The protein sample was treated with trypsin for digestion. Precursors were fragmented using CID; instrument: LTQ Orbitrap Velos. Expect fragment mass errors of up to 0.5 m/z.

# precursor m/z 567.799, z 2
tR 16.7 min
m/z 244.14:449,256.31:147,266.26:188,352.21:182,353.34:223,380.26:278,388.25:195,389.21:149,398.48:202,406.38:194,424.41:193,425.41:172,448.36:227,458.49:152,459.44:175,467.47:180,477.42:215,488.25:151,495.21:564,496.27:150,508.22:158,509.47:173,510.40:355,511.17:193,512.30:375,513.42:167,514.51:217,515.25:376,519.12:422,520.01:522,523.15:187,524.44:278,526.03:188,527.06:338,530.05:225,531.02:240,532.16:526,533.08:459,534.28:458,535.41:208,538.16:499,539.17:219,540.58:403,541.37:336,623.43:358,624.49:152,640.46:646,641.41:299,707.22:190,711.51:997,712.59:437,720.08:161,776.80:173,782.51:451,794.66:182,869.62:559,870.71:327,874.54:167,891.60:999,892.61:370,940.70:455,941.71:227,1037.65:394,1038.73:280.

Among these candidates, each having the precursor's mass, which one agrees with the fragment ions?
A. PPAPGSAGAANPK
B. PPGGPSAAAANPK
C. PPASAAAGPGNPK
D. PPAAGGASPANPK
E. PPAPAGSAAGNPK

Candidate C, PPASAAAGPGNPK. Match counts for b and y ions: 7 for A, 6 for B, 16 for C, 8 for D and 8 for E.

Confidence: confident, 99%
Identified fragments:
244.14	y2
266.26	b3
353.34	b4
406.38	b5-H2O
424.41	b5
477.42	b6-H2O
495.21	b6
496.27	b6 13C
512.30	y5
513.42	y5 13C
623.43	b8
624.49	b8 13C
640.46	y7
641.41	y7 13C
711.51	y8
712.59	y8 13C
782.51	y9
869.62	y10
870.71	y10 13C
874.54	b11-NH3
891.60	b11
892.61	b11 13C
940.70	y11
941.71	y11 13C
1037.65	y12
1038.73	y12 13C